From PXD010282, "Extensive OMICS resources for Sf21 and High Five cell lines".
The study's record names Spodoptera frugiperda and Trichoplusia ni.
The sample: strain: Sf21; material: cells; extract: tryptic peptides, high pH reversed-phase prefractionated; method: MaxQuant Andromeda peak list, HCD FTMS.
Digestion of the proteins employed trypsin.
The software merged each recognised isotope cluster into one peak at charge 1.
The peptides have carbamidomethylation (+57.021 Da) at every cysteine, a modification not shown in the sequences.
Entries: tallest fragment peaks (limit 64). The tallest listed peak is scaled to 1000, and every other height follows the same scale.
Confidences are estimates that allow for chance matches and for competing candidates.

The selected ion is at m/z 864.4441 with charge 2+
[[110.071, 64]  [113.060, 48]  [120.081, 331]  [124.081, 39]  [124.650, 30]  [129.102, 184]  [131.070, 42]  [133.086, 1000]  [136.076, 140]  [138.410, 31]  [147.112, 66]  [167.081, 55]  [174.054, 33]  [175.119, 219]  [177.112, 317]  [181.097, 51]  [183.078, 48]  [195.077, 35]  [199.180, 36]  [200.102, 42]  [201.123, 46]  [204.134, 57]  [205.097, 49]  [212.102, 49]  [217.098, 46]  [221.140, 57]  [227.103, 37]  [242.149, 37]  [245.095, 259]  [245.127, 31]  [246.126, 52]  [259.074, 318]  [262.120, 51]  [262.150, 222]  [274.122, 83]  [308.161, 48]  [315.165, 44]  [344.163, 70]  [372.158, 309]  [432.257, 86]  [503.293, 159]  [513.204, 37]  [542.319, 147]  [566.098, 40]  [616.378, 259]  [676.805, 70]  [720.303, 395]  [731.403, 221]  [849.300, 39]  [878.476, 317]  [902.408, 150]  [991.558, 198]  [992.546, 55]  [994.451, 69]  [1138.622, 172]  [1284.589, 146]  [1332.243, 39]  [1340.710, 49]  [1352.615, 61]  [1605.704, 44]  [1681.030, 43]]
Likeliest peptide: QM[+15.9949]LSNFLFDIAGLSR
ID confidence: very high
Mods: oxidation on M2
Monoisotopic mass: 1726.8712 Da
Mass error: +1.4 ppm
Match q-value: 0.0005
Residues whose order the peaks leave open: Q1-N5, G12-L13
Peak assignments: 120.081 is immonium F | 175.119 is y1 | 201.123 is internal LS | 212.102 is b2-CH4SO | 242.149 is internal IAG | 245.127 is y2-NH3 | 259.074 is b2-NH3 | 262.120 is internal NF | 262.150 is y2 | 315.165 is internal LSN | 372.158 is b3-NH3 | 432.257 is y4 | 503.293 is y5 | 616.378 is y6 | 720.303 is b6-NH3 | 731.403 is y7 | 878.476 is y8 | 991.558 is y9 | 1138.622 is y10